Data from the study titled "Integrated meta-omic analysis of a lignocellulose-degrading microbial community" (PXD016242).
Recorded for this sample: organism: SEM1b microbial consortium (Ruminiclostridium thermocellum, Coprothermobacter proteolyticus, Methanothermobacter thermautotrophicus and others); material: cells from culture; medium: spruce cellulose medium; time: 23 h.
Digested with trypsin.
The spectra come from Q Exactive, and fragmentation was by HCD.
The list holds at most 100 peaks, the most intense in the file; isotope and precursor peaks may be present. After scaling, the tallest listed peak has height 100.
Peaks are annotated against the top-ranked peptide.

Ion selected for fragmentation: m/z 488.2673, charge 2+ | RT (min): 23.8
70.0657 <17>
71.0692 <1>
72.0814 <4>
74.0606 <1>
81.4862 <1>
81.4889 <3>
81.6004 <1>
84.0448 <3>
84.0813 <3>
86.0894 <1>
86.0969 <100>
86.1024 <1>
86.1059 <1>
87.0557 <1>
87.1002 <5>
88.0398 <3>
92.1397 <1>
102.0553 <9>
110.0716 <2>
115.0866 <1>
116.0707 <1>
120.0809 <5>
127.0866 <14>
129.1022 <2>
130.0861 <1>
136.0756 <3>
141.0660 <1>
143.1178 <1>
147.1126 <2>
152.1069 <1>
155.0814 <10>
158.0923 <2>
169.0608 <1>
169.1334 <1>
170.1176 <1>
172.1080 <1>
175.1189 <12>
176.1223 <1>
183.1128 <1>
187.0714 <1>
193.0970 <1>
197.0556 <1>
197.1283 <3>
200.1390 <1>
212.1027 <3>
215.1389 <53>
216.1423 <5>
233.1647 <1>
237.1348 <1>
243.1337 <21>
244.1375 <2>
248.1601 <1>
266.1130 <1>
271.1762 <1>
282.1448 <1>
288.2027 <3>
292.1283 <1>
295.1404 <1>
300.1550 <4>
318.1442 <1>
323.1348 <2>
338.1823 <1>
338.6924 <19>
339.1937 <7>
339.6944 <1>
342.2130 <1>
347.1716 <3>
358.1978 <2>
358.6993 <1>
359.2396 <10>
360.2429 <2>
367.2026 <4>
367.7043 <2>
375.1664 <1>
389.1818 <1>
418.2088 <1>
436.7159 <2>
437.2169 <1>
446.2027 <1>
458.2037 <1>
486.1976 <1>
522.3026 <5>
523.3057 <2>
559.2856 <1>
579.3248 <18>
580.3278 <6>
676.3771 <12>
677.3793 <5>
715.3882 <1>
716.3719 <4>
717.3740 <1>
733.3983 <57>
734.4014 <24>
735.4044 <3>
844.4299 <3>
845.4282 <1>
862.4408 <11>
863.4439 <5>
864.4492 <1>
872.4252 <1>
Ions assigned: 70.0657 (Imm-P); 71.0692 (Imm-P isotope); 84.0448 (Imm-E-H2O); 86.0969 (Imm-L/I); 102.0553 (Imm-E); 127.0866 (internal GP-CO); 136.0756 (Imm-Y); 155.0814 (internal GP); 158.0923 (y1-NH3); 169.0608 (internal EG-H2O); 175.1189 (y1); 176.1223 (y1 isotope); 187.0714 (internal EG); 212.1027 (internal GPG); 215.1389 (a2); 216.1423 (a2 isotope); 243.1337 (b2); 244.1375 (b2 isotope); 271.1762 (y2-NH3); 282.1448 (b3-H2O); 288.2027 (y2); 292.1283 (internal GYA); 300.1550 (b3); 318.1442 (internal PGY); 338.6924 (y6 2+); 339.1937 (y6 2+ isotope); 339.6944 (y6 2+ 2nd isotope); 342.2130 (y3-NH3); 359.2396 (y3); 360.2429 (y3 isotope); 367.2026 (y7 2+); 367.7043 (y7 2+ isotope); 375.1664 (internal GPGY); 389.1818 (internal PGYA); 522.3026 (y4); 523.3057 (y4 isotope); 579.3248 (y5); 580.3278 (y5 isotope); 676.3771 (y6); 677.3793 (y6 isotope); 716.3719 (y7-NH3); 717.3740 (y7-NH3 isotope); 733.3983 (y7); 734.4014 (y7 isotope); 735.4044 (y7 2nd isotope); 844.4299 (y8-H2O); 845.4282 (y8-H2O isotope); 862.4408 (y8); 863.4439 (y8 isotope); 864.4492 (y8 2nd isotope)
Call: LEGPGYALR - 0.99
Formula: C44H70N12O13; Precursor mass error: +1.6 ppm; Matched intensity: 86%; Backbone bonds with an ion: 8 of 8; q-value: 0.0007; Precursor neutral mass: 974.520 Da